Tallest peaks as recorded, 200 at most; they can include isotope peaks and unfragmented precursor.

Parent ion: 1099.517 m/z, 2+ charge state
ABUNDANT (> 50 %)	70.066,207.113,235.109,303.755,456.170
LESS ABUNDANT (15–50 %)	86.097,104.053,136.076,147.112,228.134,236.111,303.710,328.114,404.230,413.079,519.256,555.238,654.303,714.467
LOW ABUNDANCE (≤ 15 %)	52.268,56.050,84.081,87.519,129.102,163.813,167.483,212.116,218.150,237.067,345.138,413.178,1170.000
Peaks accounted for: [(70.066, "imm P"), (84.081, "imm K-NH3"), (104.053, "imm M"), (129.102, "y1-H2O"), (136.076, "imm Y"), (147.112, "y1"), (207.113, "a2"), (218.150, "y2"), (228.134, "internal QV"), (235.109, "b2"), (236.111, "b2 M+1"), (328.114, "internal PDD"), (404.230, "y3"), (456.170, "internal PDDQ"), (519.256, "y4"), (555.238, "internal PDDQV")]
Proposed peptides: {"AYMPDDQVVQVQAAYDWAK": "probable, 90%"}
Calculated monoisotopic mass: 2197.0150 Da; Share of listed intensity explained: 66%; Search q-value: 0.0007; Precursor neutral mass: 2197.019 Da; Order not fixed by the main ion series: A1-Y2, M3-Y15

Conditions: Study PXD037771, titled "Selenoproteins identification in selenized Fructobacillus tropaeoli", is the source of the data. Sample species: Fructobacillus tropaeoli. The sample: strain: CRL 2034; material: cell-free extract; medium: MRSf; time: 24 h growth; extract: size-exclusion chromatography selenium peak fraction, trypsin digest. The proteins had been digested by trypsin. Mass spectrometer: Q Exactive HF. Fragmentation method: HCD.